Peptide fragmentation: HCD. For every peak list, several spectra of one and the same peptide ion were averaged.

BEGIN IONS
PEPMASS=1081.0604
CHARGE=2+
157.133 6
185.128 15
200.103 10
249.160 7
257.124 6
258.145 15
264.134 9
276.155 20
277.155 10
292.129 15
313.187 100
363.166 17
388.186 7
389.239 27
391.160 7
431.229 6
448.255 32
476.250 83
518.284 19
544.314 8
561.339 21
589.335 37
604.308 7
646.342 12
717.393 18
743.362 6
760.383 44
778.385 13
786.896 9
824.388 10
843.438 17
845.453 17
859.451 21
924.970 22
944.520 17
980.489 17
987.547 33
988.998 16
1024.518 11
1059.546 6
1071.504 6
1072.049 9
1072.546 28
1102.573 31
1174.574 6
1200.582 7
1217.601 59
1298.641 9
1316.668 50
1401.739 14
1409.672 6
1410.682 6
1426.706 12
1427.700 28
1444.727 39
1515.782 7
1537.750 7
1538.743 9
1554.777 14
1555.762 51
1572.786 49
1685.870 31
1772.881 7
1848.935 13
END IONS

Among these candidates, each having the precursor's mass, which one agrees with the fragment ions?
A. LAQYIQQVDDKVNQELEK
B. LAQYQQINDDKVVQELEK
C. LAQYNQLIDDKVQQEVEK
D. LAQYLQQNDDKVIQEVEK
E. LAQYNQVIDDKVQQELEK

It's A: LAQYIQQVDDKVNQELEK.

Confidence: 99%
Assignments:
157.133  a2
185.128  b2
200.103  internal-AQ
249.160  internal-YI-CO
257.124  internal-QQ
258.145  y2-H2O
264.134  internal-QY-CO
276.155  y2
277.155  internal-YI
292.129  internal-QY
313.187  b3
363.166  internal-AQY
389.239  y3
448.255  a4
476.250  b4
518.284  y4
561.339  a5
589.335  b5
646.342  y5
717.393  b6
743.362  y6-NH3
760.383  y6
778.385  y13-NH3(2+)
786.896  y13(2+)
843.438  y14(2+)
845.453  b7
859.451  y7
924.970  y15(2+)
944.520  b8
980.489  y16-NH3(2+)
987.547  y8
988.998  y16(2+)
1024.518  y17(2+)
1059.546  b9
1072.049  precursor-H2O(2+)
1072.546  precursor-NH3(2+)
1102.573  y9
1174.574  b10
1200.582  y10-NH3
1217.601  y10
1316.668  y11
1401.739  b12
1426.706  y12-H2O
1427.700  y12-NH3
1444.727  y12
1515.782  b13
1554.777  y13-H2O
1555.762  y13-NH3
1572.786  y13
1685.870  y14
1772.881  b15
1848.935  y15